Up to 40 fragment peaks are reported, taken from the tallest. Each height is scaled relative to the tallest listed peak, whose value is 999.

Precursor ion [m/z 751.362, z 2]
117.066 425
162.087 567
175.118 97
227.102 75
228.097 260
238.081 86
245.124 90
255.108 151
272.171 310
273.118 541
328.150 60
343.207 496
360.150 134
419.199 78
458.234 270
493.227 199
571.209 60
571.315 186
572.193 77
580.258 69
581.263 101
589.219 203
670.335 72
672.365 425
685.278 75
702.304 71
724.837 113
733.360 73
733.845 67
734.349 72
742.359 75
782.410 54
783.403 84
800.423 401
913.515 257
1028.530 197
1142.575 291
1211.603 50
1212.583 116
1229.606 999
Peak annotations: y11 at 1229.606 | b2 at 273.118 | y3 at 343.207 | y6 at 672.365 | a1 at 117.066 | y7 at 800.423 | y2 at 272.171 | y10 at 1142.575 | y4 at 458.234 | b5 at 589.219 | y9 at 1028.530 | y5 at 571.315 | b2-H2O at 255.108 | b3 at 360.150 | y11-NH3 at 1212.583 | y1 at 175.118 | a2 at 245.124 | y7-NH3 at 783.403 | b5-NH3 at 572.193 | precursor-H2O^2+ at 742.359 | b6-NH3 at 685.278 | y12-H2O^2+ at 670.335 | b6 at 702.304 | b5-H2O at 571.209 | y7-H2O at 782.410 | y11-H2O at 1211.603
Ranking:
1. (cam)-SQSNDLQTLDAPR (prob. 0.60)

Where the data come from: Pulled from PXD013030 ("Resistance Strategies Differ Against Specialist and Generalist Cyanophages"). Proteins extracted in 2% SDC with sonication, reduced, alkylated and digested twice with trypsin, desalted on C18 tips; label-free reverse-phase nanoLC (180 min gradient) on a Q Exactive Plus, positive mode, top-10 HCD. Experimental condition: organism: Synechococcus; treatment: cyanophage infection. Proteins were proteolysed with trypsin. Which fragmentation method? HCD.